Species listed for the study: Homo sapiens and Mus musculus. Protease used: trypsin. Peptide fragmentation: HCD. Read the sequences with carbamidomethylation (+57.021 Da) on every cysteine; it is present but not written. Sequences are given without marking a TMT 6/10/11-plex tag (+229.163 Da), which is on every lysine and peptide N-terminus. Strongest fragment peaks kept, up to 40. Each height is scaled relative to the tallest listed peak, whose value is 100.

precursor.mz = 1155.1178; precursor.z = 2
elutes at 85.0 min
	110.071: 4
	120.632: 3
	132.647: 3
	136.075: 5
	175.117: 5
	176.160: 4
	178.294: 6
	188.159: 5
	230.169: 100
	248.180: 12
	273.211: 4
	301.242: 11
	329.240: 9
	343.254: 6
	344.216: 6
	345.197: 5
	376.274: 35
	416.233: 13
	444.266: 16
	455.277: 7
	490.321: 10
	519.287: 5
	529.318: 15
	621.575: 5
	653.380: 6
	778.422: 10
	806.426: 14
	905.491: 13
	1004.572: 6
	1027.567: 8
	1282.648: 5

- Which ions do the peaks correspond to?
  {"immonium Y": 136.08, "intact tag": 230.17, "a1+": 301.24, "b1+": 329.24, "y1+": 376.27, "b2+": 444.27, "y2+": 490.32, "y3+": 653.38, "b6+": 806.43, "b7+": 905.49, "b8+": 1004.57, "y7+": 1027.57, "b10+": 1282.65}

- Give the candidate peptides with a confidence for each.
  VDGTGFVVYDGAVFYNK
How sure: very strong, 99%
Alternatives: none close

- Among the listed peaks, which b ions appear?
  b1, b2, b6, b7, b8 and b10.

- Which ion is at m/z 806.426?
  m/z 806.426: b6+, the first 6 residues (VDGTGF), charge 1+.